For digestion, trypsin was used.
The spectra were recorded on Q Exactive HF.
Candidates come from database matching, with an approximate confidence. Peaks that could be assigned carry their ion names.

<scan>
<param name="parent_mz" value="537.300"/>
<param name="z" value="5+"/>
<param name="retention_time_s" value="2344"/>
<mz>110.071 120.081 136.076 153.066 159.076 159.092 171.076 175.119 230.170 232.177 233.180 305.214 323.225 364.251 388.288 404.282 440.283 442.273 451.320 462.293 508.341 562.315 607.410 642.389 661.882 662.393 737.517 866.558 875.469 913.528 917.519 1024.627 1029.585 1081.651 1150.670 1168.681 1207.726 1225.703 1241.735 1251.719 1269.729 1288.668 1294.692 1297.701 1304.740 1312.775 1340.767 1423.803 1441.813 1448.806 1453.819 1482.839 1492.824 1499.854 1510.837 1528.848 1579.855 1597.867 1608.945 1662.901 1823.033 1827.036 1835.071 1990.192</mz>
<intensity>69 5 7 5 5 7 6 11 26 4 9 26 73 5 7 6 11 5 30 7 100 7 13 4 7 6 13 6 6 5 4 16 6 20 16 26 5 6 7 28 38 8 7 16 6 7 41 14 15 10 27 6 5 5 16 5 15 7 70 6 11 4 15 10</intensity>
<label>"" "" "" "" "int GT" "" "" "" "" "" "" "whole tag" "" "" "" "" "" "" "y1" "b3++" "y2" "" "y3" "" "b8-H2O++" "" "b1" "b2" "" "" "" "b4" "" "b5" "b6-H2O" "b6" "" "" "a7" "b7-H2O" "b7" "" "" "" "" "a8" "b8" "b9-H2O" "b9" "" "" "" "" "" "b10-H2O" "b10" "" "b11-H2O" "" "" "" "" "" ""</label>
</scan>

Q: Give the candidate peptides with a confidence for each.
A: [+304.2071]-K[+304.2071]EGTGSTATSSSSTGGAVGK[+304.2071]
Confidence: very high, 99%

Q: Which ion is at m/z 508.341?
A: What appears at m/z 508.341 is y2, namely the last 2 residues (GK), charge 1+.

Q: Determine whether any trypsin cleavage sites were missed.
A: 1: after K1.

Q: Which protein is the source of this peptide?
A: Eukaryotic translation initiation factor 3 subunit H (Eif3h, Q6P9U8), residues 5 to 24; number of other genes with the same peptide: 1.

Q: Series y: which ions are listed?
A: y1, y2 and y3.